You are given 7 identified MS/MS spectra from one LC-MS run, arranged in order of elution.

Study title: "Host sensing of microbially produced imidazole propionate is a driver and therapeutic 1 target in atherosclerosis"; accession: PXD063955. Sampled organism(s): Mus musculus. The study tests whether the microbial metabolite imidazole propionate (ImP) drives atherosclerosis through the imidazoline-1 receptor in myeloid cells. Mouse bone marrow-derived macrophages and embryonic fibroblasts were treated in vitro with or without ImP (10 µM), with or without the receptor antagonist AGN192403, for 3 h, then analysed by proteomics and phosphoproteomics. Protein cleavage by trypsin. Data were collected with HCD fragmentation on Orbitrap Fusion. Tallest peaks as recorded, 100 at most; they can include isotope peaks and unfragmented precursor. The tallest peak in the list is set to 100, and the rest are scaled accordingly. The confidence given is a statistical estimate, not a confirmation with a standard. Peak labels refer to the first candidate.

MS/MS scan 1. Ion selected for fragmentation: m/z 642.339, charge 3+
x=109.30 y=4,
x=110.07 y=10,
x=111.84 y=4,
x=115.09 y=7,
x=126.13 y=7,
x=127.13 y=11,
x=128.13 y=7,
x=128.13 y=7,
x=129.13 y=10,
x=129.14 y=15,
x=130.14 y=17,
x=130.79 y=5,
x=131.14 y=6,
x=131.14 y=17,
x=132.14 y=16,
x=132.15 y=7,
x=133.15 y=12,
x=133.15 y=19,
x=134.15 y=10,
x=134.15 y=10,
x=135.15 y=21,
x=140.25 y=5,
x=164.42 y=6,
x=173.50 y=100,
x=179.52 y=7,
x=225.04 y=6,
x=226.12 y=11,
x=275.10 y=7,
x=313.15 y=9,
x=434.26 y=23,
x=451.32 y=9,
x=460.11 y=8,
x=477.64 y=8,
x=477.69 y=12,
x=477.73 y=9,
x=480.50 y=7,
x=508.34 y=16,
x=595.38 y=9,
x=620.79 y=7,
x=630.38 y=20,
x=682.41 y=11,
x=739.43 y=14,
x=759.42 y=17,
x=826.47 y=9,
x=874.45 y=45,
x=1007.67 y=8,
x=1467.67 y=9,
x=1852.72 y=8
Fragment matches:
| m/z | ion |
|---|---|
| 451.32 | y1 |
| 508.34 | y2 |
| 595.38 | y3 |
| 682.41 | y4 |
| 739.43 | y5 |
| 826.47 | y6 |
| 434.26 | b1 |
| 630.38 | b3 |
| 759.42 | b4 |
| 874.45 | b5 |
| 226.12 | int. PQ |
| 313.15 | int. PQS |
| 126.13 | reporter |
| 127.13 | reporter |
| 128.13 | reporter |
| 128.13 | reporter |
| 129.13 | reporter |
| 129.14 | reporter |
| 130.14 | reporter |
| 131.14 | reporter |
| 131.14 | reporter |
| 132.14 | reporter |
| 132.15 | reporter |
| 133.15 | reporter |
| 133.15 | reporter |
| 134.15 | reporter |
| 134.15 | reporter |
| 135.15 | reporter |
Possible identities: {"(+304.21)-EPVEDPQSGSSGK(+304.21)": 0.90}
Theoretical neutral mass: 1924.0035 Da; Bond coverage: 10 of 12; Residues the ladder does not order: P2-V3, P6-Q7

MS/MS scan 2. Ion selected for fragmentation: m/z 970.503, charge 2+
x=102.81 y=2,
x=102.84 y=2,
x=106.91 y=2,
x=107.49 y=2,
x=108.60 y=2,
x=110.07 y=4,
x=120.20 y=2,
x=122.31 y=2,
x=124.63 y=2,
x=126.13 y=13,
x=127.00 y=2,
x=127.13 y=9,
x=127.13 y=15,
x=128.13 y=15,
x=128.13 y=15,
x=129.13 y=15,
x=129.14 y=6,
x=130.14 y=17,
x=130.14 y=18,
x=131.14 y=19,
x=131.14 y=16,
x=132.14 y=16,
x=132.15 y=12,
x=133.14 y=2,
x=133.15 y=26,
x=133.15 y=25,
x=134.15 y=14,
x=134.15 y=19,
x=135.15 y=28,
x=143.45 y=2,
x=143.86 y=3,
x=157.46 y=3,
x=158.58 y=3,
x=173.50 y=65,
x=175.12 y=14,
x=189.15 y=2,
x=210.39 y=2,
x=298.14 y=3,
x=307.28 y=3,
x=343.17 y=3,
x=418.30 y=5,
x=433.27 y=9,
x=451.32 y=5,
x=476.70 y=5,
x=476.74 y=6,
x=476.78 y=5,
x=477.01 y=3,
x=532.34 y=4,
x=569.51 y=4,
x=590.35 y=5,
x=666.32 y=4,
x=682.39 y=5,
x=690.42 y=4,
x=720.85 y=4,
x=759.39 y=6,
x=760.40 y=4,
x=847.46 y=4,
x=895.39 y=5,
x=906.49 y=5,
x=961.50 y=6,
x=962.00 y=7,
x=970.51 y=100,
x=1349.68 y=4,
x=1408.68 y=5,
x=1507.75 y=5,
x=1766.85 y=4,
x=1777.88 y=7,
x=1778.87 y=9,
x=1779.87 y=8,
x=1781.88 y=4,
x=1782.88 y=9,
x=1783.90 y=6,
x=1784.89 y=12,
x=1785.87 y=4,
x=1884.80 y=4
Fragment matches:
| m/z | ion |
|---|---|
| 175.12 | y1 |
| 1408.68 | y13 |
| 1507.75 | y14 |
| 433.27 | b1 |
| 532.34 | b2 |
| 690.42 | b4 |
| 906.49 | b6 |
| 1349.68 | b10-H2O |
| 961.50 | precursor-H2O²⁺ |
| 970.51 | precursor²⁺ |
| 126.13 | reporter |
| 127.13 | reporter |
| 127.13 | reporter |
| 128.13 | reporter |
| 128.13 | reporter |
| 129.13 | reporter |
| 129.14 | reporter |
| 130.14 | reporter |
| 130.14 | reporter |
| 131.14 | reporter |
| 131.14 | reporter |
| 132.14 | reporter |
| 132.15 | reporter |
| 133.14 | reporter |
| 133.15 | reporter |
| 133.15 | reporter |
| 134.15 | reporter |
| 134.15 | reporter |
| 135.15 | reporter |
| 962.00 | precursor-H2O²⁺ 13C |
Possible identities: {"(+304.21)-QVSASELC(+57.02)TSGILDR": 0.90}
Theoretical neutral mass: 1939.0005 Da; Bond coverage: 5 of 14; Residues the ladder does not order: S3-A4, S5-E6, L7-D14

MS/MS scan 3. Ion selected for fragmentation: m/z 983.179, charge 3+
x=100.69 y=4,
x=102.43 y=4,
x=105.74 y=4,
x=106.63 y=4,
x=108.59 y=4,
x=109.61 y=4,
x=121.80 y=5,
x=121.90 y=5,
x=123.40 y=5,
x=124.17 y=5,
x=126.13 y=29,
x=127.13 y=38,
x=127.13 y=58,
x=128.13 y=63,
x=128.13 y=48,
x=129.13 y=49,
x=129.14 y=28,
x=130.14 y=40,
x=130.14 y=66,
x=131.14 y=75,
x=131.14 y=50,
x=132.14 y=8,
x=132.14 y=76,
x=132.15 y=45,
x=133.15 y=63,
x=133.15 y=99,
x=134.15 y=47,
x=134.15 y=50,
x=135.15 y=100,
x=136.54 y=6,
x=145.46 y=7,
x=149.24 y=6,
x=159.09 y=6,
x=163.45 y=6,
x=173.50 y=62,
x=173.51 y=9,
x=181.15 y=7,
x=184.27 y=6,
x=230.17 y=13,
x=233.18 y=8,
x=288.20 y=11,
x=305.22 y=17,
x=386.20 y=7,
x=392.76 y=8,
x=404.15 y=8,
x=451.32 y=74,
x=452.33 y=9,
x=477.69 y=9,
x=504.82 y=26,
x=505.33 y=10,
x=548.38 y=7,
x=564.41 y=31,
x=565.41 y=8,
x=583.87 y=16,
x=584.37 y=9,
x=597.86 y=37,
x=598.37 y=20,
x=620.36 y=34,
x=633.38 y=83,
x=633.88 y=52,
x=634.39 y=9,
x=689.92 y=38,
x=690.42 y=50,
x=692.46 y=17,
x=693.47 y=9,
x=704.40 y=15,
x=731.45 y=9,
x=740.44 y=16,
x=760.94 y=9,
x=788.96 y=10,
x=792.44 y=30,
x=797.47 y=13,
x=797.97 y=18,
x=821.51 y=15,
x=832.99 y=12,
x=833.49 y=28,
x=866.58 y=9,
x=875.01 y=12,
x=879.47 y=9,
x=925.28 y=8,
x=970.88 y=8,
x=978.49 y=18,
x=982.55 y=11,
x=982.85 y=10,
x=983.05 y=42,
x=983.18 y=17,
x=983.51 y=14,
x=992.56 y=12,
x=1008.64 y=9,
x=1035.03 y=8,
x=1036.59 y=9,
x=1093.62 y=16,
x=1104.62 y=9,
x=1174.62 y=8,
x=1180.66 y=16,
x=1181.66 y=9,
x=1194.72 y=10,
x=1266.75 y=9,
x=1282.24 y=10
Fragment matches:
| m/z | ion |
|---|---|
| 451.32 | y1 |
| 792.44 | y4 |
| 879.47 | y5 |
| 992.56 | y6 |
| 620.36 | b5²⁺ |
| 704.40 | b7²⁺ |
| 760.94 | b8²⁺ |
| 978.49 | b11²⁺ |
| 1035.03 | b12²⁺ |
| 983.18 | precursor³⁺ |
| 159.09 | immonium W |
| 305.22 | whole tag |
| 126.13 | reporter |
| 127.13 | reporter |
| 127.13 | reporter |
| 128.13 | reporter |
| 128.13 | reporter |
| 129.13 | reporter |
| 129.14 | reporter |
| 130.14 | reporter |
| 130.14 | reporter |
| 131.14 | reporter |
| 131.14 | reporter |
| 132.14 | reporter |
| 132.14 | reporter |
| 132.15 | reporter |
| 133.15 | reporter |
| 133.15 | reporter |
| 134.15 | reporter |
| 134.15 | reporter |
| 135.15 | reporter |
| 452.33 | y1 13C |
| 983.51 | precursor³⁺ 13C |
Possible identities: {"(+304.21)-NSWK(+304.21)DPALC(+57.02)C(+57.02)DLSPEDK(+304.21)": 0.90}
Theoretical neutral mass: 2946.5037 Da; Bond coverage: 7 of 16; Residues the ladder does not order: N1-D5, P6-A7, C9-D11, P14-D16

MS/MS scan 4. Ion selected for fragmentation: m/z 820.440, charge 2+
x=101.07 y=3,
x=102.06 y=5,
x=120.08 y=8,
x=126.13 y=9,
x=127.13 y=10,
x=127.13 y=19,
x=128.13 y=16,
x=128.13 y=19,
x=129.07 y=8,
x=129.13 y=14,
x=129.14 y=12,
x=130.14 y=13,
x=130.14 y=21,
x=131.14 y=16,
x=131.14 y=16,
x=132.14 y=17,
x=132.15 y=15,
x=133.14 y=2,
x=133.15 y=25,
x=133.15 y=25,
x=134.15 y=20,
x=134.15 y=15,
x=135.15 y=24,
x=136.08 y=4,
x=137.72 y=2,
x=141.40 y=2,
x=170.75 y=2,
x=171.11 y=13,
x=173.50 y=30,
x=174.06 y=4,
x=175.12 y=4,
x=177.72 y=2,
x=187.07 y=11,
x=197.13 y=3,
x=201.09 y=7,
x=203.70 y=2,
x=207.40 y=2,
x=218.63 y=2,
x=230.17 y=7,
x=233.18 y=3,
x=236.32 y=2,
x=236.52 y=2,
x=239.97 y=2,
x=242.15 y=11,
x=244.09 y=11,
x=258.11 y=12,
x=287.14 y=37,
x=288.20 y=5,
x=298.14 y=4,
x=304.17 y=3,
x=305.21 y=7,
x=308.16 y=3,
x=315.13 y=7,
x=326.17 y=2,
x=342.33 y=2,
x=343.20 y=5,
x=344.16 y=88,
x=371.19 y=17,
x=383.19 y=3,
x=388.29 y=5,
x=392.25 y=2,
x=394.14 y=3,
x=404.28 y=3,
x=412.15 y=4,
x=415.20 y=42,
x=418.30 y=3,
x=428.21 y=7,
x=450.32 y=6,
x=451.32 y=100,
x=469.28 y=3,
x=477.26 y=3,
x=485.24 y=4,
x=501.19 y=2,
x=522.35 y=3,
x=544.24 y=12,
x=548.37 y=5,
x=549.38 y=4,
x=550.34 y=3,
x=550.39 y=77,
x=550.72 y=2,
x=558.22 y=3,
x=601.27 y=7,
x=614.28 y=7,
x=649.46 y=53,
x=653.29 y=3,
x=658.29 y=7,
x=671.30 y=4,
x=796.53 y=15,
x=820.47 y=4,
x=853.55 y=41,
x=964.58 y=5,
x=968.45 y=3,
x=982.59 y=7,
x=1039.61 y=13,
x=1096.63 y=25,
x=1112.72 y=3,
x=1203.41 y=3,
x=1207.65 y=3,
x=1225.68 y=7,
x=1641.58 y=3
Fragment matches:
| m/z | ion |
|---|---|
| 451.32 | y1 |
| 550.39 | y2 |
| 649.46 | y3 |
| 796.53 | y4 |
| 853.55 | y5 |
| 982.59 | y6 |
| 1039.61 | y7 |
| 1096.63 | y8 |
| 1225.68 | y9 |
| 174.06 | b1 |
| 287.14 | b2 |
| 344.16 | b3 |
| 415.20 | b4 |
| 544.24 | b5 |
| 601.27 | b6 |
| 658.29 | b7 |
| 964.58 | y6-H2O |
| 101.07 | int. GA-CO |
| 129.07 | int. GA |
| 171.11 | int. LG |
| 187.07 | int. EG |
| 201.09 | int. AE |
| 242.15 | int. LGA |
| 244.09 | int. EGG |
| 258.11 | int. GAE |
| 304.17 | int. GFV |
| 315.13 | int. GAEG |
| 371.19 | int. LGAE |
| 102.06 | immonium E |
| 120.08 | immonium F |
| 305.21 | whole tag |
| 126.13 | reporter |
| 127.13 | reporter |
| 127.13 | reporter |
| 128.13 | reporter |
| 128.13 | reporter |
| 129.13 | reporter |
| 129.14 | reporter |
| 130.14 | reporter |
| 130.14 | reporter |
| 131.14 | reporter |
| 131.14 | reporter |
| 132.14 | reporter |
| 132.15 | reporter |
| 133.14 | reporter |
| 133.15 | reporter |
| 133.15 | reporter |
| 134.15 | reporter |
| 134.15 | reporter |
| 135.15 | reporter |
Possible identities: {"(+42.01)-MLGAEGGEGFVVK(+304.21)": 0.99}
Theoretical neutral mass: 1638.8612 Da; Bond coverage: 12 of 12; Residues the ladder does not order: none

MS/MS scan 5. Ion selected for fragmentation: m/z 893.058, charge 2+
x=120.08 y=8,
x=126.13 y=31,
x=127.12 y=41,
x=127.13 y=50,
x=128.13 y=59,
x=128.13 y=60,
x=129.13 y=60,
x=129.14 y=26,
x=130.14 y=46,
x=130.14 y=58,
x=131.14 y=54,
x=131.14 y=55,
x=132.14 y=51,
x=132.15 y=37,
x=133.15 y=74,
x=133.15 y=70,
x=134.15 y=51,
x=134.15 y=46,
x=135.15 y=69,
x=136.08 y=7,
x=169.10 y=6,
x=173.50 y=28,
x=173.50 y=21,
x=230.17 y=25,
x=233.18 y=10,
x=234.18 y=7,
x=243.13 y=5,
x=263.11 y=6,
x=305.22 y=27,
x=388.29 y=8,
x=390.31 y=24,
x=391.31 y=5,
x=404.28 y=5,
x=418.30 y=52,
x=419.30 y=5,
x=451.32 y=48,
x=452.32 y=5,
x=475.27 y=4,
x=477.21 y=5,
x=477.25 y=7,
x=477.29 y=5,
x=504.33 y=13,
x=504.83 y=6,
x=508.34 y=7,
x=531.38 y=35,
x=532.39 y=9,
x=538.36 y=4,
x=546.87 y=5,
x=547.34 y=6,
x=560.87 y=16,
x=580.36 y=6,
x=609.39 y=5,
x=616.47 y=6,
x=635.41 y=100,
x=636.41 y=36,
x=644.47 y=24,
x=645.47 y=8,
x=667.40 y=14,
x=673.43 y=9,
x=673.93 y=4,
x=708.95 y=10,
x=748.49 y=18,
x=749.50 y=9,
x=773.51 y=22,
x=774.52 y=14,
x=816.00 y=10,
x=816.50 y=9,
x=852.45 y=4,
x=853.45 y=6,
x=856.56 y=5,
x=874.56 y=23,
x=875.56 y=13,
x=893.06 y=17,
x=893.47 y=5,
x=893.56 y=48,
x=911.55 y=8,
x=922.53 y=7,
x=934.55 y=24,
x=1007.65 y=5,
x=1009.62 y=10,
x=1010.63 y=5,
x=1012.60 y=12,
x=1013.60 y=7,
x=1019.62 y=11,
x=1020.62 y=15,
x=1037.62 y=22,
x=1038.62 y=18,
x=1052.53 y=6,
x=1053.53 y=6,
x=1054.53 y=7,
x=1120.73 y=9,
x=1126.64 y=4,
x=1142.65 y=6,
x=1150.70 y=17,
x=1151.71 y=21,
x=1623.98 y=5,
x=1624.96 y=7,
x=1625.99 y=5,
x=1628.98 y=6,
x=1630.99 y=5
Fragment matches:
| m/z | ion |
|---|---|
| 451.32 | y1 |
| 538.36 | y2 |
| 635.41 | y3 |
| 748.49 | y4 |
| 911.55 | y5 |
| 1012.60 | y6 |
| 418.30 | b1 |
| 531.38 | b2 |
| 644.47 | b3 |
| 773.51 | b4 |
| 874.56 | b5 |
| 1037.62 | b6 |
| 1150.70 | b7 |
| 856.56 | b5-H2O |
| 1019.62 | b6-H2O |
| 390.31 | a1 |
| 616.47 | a3 |
| 1009.62 | a6 |
| 893.06 | precursor²⁺ |
| 243.13 | int. LE |
| 136.08 | immonium Y |
| 305.22 | whole tag |
| 126.13 | reporter |
| 127.12 | reporter |
| 127.13 | reporter |
| 128.13 | reporter |
| 128.13 | reporter |
| 129.13 | reporter |
| 129.14 | reporter |
| 130.14 | reporter |
| 130.14 | reporter |
| 131.14 | reporter |
| 131.14 | reporter |
| 132.14 | reporter |
| 132.15 | reporter |
| 133.15 | reporter |
| 133.15 | reporter |
| 134.15 | reporter |
| 134.15 | reporter |
| 135.15 | reporter |
| 391.31 | a1 13C |
| 419.30 | b1 13C |
| 452.32 | y1 13C |
| 532.39 | b2 13C |
| 636.41 | y3 13C |
| 645.47 | b3 13C |
| 749.50 | y4 13C |
| 774.52 | b4 13C |
| 875.56 | b5 13C |
| 1010.63 | a6 13C |
| 1013.60 | y6 13C |
| 1038.62 | b6 13C |
| 1151.71 | b7 13C |
Possible identities: {"(+304.21)-LLLETYLPSK(+304.21)": 0.99}
Theoretical neutral mass: 1784.0945 Da; Bond coverage: 9 of 9; Residues the ladder does not order: none

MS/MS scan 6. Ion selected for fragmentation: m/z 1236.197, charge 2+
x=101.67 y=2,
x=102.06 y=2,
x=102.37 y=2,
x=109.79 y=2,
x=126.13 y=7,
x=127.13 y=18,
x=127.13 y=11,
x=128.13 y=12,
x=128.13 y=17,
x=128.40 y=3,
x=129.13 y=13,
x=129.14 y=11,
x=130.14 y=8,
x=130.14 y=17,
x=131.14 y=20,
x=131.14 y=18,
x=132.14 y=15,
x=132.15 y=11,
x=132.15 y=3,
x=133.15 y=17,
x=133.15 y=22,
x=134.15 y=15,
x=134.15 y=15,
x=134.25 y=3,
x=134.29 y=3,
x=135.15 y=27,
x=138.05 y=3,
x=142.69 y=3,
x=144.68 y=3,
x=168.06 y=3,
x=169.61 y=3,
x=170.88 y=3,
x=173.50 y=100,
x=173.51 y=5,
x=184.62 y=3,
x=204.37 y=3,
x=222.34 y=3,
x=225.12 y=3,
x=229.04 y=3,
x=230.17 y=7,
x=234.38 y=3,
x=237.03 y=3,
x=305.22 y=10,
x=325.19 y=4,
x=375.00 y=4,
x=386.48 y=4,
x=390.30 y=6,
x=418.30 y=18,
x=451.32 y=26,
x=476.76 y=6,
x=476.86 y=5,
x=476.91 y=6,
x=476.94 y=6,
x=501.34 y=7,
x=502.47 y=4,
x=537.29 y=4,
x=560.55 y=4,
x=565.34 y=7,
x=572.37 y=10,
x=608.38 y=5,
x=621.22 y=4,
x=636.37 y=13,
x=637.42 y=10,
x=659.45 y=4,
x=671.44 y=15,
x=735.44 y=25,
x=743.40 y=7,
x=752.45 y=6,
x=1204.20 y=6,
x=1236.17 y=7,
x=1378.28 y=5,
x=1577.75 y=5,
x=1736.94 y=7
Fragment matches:
| m/z | ion |
|---|---|
| 451.32 | y1 |
| 637.42 | y3 |
| 752.45 | y4 |
| 1736.94 | y13 |
| 418.30 | b1 |
| 565.34 | b2 |
| 636.37 | b3 |
| 735.44 | b4 |
| 501.34 | b2-CH4SO |
| 572.37 | b3-CH4SO |
| 671.44 | b4-CH4SO |
| 390.30 | a1 |
| 608.38 | a3 |
| 1204.20 | precursor-CH4SO²⁺ |
| 325.19 | int. PNL |
| 102.06 | immonium E |
| 305.22 | whole tag |
| 126.13 | reporter |
| 127.13 | reporter |
| 127.13 | reporter |
| 128.13 | reporter |
| 128.13 | reporter |
| 129.13 | reporter |
| 129.14 | reporter |
| 130.14 | reporter |
| 130.14 | reporter |
| 131.14 | reporter |
| 131.14 | reporter |
| 132.14 | reporter |
| 132.15 | reporter |
| 132.15 | reporter |
| 133.15 | reporter |
| 133.15 | reporter |
| 134.15 | reporter |
| 134.15 | reporter |
| 135.15 | reporter |
Possible identities: {"(+304.21)-LM(+15.99)AVPNLSMLETVDSVK(+304.21)": 0.90}
Theoretical neutral mass: 2470.3672 Da; Bond coverage: 7 of 16; Residues the ladder does not order: P5-V13, S15-V16

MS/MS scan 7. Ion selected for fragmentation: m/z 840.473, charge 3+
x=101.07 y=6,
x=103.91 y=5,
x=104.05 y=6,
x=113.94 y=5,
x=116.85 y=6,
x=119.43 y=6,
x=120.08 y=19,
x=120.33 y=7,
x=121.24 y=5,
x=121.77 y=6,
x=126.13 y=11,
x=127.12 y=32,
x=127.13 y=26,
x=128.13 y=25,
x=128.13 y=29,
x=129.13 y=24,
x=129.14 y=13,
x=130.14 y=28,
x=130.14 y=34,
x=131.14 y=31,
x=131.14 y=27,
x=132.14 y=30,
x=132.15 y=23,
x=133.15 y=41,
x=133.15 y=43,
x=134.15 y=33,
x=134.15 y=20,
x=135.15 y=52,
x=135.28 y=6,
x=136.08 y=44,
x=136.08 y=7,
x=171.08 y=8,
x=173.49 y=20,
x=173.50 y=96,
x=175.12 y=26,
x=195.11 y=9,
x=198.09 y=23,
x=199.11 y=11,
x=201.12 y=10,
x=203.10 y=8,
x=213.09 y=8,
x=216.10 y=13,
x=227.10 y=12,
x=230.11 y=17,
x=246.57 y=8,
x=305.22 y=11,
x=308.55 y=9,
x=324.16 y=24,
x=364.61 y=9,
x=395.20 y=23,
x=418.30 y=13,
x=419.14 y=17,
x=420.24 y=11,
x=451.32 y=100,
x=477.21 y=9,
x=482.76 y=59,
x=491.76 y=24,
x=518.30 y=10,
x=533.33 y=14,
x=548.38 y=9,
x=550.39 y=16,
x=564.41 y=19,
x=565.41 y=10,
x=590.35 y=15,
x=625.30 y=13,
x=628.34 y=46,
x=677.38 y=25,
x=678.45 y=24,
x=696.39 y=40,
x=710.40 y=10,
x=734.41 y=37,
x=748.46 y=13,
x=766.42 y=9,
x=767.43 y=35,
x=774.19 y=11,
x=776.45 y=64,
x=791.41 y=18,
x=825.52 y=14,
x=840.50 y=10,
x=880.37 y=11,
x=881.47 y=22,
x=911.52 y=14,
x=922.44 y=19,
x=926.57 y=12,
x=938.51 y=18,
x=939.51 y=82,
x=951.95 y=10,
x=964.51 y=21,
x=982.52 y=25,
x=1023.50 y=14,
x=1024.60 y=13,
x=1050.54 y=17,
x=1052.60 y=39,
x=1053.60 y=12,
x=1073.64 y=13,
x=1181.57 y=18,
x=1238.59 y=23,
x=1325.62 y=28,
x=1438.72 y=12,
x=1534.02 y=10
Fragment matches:
| m/z | ion |
|---|---|
| 451.32 | y1 |
| 564.41 | y2 |
| 678.45 | y3 |
| 825.52 | y4 |
| 926.57 | y5 |
| 1073.64 | y6 |
| 734.41 | y10²⁺ |
| 418.30 | b1 |
| 590.35 | b3 |
| 677.38 | b4 |
| 776.45 | b5 |
| 939.51 | b6 |
| 1052.60 | b7 |
| 748.46 | a5 |
| 911.52 | a6 |
| 1024.60 | a7 |
| 324.16 | int. PPE |
| 395.20 | int. PPEA |
| 120.08 | immonium F |
| 136.08 | immonium Y |
| 305.22 | whole tag |
| 126.13 | reporter |
| 127.12 | reporter |
| 127.13 | reporter |
| 128.13 | reporter |
| 128.13 | reporter |
| 129.13 | reporter |
| 129.14 | reporter |
| 130.14 | reporter |
| 130.14 | reporter |
| 131.14 | reporter |
| 131.14 | reporter |
| 132.14 | reporter |
| 132.15 | reporter |
| 133.15 | reporter |
| 133.15 | reporter |
| 134.15 | reporter |
| 134.15 | reporter |
| 135.15 | reporter |
| 565.41 | y2 13C |
| 1053.60 | b7 13C |
Possible identities: {"(+304.21)-LGDSVYLPPEAFTFNIK(+304.21)": 0.99}
Theoretical neutral mass: 2518.3969 Da; Bond coverage: 12 of 16; Residues the ladder does not order: G2-D3, P8-A11